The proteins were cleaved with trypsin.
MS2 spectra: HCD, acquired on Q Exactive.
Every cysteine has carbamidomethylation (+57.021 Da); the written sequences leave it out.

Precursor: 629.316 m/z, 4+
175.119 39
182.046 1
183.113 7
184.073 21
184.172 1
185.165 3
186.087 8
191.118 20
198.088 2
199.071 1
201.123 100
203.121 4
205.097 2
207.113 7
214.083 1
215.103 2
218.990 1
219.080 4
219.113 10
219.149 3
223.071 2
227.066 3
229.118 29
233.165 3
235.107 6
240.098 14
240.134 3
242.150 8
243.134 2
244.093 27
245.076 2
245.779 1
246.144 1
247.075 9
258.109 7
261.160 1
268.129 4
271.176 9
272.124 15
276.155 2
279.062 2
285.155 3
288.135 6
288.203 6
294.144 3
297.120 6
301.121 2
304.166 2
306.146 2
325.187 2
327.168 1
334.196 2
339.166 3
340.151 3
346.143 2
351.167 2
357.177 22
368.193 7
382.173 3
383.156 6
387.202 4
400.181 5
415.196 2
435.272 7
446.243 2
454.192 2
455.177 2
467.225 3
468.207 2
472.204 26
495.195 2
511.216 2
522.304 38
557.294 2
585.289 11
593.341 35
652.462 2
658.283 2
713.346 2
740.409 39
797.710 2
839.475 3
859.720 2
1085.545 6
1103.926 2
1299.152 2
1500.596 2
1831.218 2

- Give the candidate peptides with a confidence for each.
  DIQDLQFGVEQGVDMVFASFIR (confidence 0.99)

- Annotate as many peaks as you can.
  y1+: 175.12
internal-QG: 186.09
internal-FA-CO: 191.12
a2+: 201.12
internal-FG: 205.10
internal-SF-CO: 207.11
internal-VD: 215.10
internal-DM-CO: 219.08
internal-FA: 219.11
b2+: 229.12
internal-FI-CO: 233.17
internal-SF: 235.11
internal-EQ-H2O: 240.10
internal-IQ: 242.15
internal-QD: 244.09
internal-DM: 247.08
internal-EQ: 258.11
internal-FI: 261.16
y2-NH3+: 271.18
internal-GVD: 272.12
internal-QGV: 285.16
internal-FAS-H2O: 288.14
y2+: 288.20
internal-FGV: 304.17
internal-FAS: 306.15
b3-H2O+: 339.17
b3-NH3+: 340.15
internal-VDM: 346.14
b3+: 357.18
internal-QGVD: 400.18
y3+: 435.27
internal-LQFG: 446.24
b4-H2O+: 454.19
b4-NH3+: 455.18
b4+: 472.20
y4+: 522.30
a5+: 557.29
b5+: 585.29
y5+: 593.34
b6+: 713.35
y6+: 740.41
y7+: 839.48
y9+: 1085.55

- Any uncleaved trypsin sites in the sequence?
  Zero.

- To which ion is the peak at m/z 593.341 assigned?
  You are looking at y5+ at m/z 593.341, which corresponds to the last 5 residues (ASFIR), charge 1+.

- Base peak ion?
  Assignment for m/z 201.123: a2+, i.e. the first 2 residues (DI), charge 1+, minus CO.

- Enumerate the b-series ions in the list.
  b2, b3, b4, b5 and b6.